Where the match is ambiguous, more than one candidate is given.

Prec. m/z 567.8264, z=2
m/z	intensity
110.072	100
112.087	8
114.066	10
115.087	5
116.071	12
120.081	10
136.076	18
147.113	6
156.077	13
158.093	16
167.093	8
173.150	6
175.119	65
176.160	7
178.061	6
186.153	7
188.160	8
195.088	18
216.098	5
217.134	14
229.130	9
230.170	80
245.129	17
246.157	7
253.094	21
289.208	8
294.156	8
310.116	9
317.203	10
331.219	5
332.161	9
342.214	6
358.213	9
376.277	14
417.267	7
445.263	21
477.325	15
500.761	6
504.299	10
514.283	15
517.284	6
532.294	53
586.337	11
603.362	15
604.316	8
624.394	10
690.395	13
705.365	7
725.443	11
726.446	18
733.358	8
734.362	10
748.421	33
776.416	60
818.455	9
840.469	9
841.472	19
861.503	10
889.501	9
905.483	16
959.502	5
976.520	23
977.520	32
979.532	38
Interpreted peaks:
m/z 112.087: Imm-R-NH3
m/z 120.081: Imm-F
m/z 158.093: y1-NH3
m/z 175.119: y1
m/z 229.130: y2-NH3
m/z 230.170: cleaved tag
m/z 246.157: y2
m/z 289.208: a1
m/z 317.203: b1
m/z 332.161: int. SPF
m/z 342.214: y3-NH3
m/z 358.213: int. PFI
m/z 417.267: a2
m/z 445.263: b2
m/z 504.299: a3
m/z 514.283: b3-H2O
m/z 532.294: b3
m/z 586.337: y5-NH3
m/z 603.362: y5
m/z 690.395: y6
m/z 748.421: a5
m/z 776.416: b5
m/z 818.455: y7
m/z 861.503: a6
m/z 889.501: b6
First choice: [TMT6plex]-SQSPFIAR
P(correct): 99%
Alternative assignments: none
Modifications: a TMT 6/10/11-plex tag on the N-terminus
Elemental formula: C48[13C]4H84N13[15N]O14
Backbone bonds with an ion: 6 of 7
Protein match: HL08109p (Acaa, Q9VL70)
Organism: Drosophila melanogaster
Termini: one end was not made by the enzyme
Residues whose order the peaks leave open: P4-F5

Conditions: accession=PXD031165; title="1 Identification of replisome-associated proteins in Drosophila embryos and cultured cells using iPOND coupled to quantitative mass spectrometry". The sample comes from Drosophila melanogaster. Sample conditions: extract: iPOND streptavidin pull-down of EdU-labelled nascent chromatin; multiplexed conditions: EdU pulse and thymidine chase replicates. The proteins had been digested by trypsin. Spectra were acquired by HCD fragmentation.